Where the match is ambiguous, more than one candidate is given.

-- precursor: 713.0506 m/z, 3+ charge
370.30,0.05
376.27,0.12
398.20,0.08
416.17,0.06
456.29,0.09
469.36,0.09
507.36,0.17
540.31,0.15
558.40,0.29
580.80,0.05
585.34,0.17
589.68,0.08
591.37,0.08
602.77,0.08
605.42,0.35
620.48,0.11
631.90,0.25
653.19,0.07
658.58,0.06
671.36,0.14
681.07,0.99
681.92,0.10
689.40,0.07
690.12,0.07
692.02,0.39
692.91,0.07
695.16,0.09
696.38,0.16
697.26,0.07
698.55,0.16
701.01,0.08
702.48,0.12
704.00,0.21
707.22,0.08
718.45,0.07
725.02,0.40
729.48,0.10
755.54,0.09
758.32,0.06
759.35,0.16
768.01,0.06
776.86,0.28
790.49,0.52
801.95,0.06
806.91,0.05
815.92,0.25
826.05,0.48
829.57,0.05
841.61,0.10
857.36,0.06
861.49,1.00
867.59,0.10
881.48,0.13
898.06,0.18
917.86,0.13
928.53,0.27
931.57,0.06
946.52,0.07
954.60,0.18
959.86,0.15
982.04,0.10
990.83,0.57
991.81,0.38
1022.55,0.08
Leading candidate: SGTGIAAMSVM(ox)RPELIMK(tmt)
Match confidence: 99%
Alternatives: none found
Mods: oxidation on M11 and a TMT 6/10/11-plex tag on K18
Molecular formula: C88[13C]4H162N23[15N]O27S3
Calculated mass: 2136.1308 Da
Share of listed intensity explained: 32%
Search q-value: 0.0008
Source protein: V-type proton ATPase 16 kDa proteolipid subunit c (Atp6v0c, P63082)
Precursor neutral mass: 2136.130 Da
Order not shown by the fragments: S1-I5, S9-M11, P13-L15
Labelled peaks: y1 (376.27), y2 (507.36), y3 (620.48), y6 (959.86), y10^2 (725.02), y11^2 (790.49), y12^2 (826.05), y13^2 (861.49), b7 (558.40), b8 (689.40), b11 (1022.55), b17^2 (881.48), b6-18 (469.36)

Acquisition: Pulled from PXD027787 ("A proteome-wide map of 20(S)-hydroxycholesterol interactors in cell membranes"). organism=Mus musculus. Conditions of this sample: strain: NIH3T3; material: cell lysate; extract: biotinylated 20(S)-hydroxycholesterol probe pulldown; method: TMT6plex labelling, real-time search. Enzyme: trypsin. Fragmentation | CID. Expect fragment mass errors of up to 0.5 m/z.